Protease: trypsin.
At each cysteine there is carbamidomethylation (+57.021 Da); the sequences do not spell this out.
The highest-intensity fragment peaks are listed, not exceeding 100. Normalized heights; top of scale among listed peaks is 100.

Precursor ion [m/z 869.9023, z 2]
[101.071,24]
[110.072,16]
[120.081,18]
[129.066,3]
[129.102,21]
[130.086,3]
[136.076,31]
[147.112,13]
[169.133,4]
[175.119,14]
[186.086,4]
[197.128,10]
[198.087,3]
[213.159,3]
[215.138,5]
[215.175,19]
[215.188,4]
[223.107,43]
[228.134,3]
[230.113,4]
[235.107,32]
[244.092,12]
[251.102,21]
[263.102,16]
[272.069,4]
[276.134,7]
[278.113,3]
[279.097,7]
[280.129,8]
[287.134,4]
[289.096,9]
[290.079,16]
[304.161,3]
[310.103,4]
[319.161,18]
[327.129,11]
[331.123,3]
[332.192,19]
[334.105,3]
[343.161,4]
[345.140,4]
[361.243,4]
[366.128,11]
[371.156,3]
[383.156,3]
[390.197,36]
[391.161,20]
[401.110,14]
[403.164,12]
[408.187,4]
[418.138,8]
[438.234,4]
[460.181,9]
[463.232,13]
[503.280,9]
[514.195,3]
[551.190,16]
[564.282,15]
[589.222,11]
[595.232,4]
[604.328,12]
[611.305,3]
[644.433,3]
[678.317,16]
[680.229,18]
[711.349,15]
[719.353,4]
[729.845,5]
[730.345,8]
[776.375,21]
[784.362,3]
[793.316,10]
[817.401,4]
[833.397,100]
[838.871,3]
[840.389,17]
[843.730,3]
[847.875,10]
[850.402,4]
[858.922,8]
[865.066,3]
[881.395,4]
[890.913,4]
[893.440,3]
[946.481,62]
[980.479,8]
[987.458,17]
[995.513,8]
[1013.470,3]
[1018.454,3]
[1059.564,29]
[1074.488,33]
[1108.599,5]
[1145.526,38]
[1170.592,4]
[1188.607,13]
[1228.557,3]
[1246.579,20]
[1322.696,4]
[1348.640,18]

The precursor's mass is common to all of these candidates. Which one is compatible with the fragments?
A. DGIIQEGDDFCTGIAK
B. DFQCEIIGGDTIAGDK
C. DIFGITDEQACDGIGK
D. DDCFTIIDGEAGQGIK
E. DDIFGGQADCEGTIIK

Choice B, DFQCEIIGGDTIAGDK. Tally of matched b and y ions: 1 for A, 17 for B, 1 for C, 1 for D and 1 for E.

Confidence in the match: 99%
Assigned peaks: 101.071 = Imm-Q, 120.081 = Imm-F, 129.066 = internal AG, 129.102 = y1-H2O, 130.086 = y1-NH3, 147.112 = y1, 197.128 = internal TI-H2O, 215.138 = internal TI, 228.134 = internal IGG, 235.107 = a2, 244.092 = internal AGD, 263.102 = b2, 272.069 = internal CE-H2O, 276.134 = internal FQ, 289.096 = internal QC, 290.079 = internal CE, 319.161 = y3, 331.123 = internal GGDT, 343.161 = internal IGGD, 390.197 = y4, 391.161 = b3, 403.164 = internal CEI, 418.138 = internal QCE, 503.280 = y5, 551.190 = b4, 604.328 = y6, 680.229 = b5, 719.353 = y7, 729.845 = y14-H2O^2, 730.345 = y14-H2O^2 M+1, 776.375 = y8, 793.316 = b6, 833.397 = y9, 946.481 = y10, 1059.564 = y11, 1170.592 = y12-H2O, 1188.607 = y12, 1348.640 = y13